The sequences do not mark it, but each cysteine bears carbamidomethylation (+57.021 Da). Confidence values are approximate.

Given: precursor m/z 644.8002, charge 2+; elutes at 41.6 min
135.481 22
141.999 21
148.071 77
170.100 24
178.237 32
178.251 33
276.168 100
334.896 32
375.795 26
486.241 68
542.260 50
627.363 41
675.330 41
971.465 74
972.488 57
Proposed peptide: TSEPQAHFDTR
Posterior probability: 90%
PTMs: none
Elemental formula: C54H81N17O20
Theoretical neutral mass: 1287.5844 Da
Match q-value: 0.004
Protein match: 26S proteasome non-ATPase regulatory subunit 3 (rpn-3, Q04908)
Species: Caenorhabditis elegans
Neutral mass: 1287.586 Da
Order not fixed by the main ion series: T1-E3, P4-A6, H7-D9, T10-R11
Peak annotations:
276.168  y2
675.330  y5
971.465  y8
486.241  y8^2+

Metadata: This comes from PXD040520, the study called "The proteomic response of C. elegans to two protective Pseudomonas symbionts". The sample analysed here came from Caenorhabditis elegans. Cleavage enzyme: trypsin. Acquisition details: instrument Orbitrap Fusion Lumos, fragmentation HCD.